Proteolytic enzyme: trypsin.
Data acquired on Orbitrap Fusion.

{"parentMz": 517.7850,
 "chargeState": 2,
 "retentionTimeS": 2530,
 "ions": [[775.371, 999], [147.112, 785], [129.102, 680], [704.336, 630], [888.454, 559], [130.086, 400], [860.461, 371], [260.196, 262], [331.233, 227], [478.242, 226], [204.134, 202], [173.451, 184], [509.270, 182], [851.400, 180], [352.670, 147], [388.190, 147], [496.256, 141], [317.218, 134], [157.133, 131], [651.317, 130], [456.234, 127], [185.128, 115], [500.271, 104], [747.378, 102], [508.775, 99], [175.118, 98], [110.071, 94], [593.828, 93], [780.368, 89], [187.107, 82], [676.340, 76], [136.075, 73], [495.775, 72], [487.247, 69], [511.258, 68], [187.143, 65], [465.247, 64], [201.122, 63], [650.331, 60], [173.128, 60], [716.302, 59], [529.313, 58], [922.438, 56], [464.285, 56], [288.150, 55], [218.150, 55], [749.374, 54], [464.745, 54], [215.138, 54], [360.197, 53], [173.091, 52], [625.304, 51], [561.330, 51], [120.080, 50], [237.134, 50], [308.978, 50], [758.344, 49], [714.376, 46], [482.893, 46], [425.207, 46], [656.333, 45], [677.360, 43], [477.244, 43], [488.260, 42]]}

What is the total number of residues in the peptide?
The peptide is 9 residues long.

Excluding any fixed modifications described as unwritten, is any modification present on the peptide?
Modifications to report: none.

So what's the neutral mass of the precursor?
Taking the proton mass 1.00728 off the m/z and then multiplying by 2 gives 1033.555 Da.

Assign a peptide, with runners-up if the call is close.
{"RGYTPEAIK": "high"}

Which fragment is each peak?
147.112 y1, 260.196 y2, 331.233 y3, 478.242 b4, 288.150 b5++, 704.336 b6, 352.670 b6++, 775.371 b7, 388.190 b7++, 888.454 b8, 129.102 y1-H2O, 130.086 y1-NH3, 758.344 b7-NH3, 676.340 a6, 747.378 a7, 860.461 a8, 508.775 precursor-H2O++, 509.270 precursor-NH3++, 157.133 internal AI-CO, 185.128 internal AI, 136.075 imm(Y)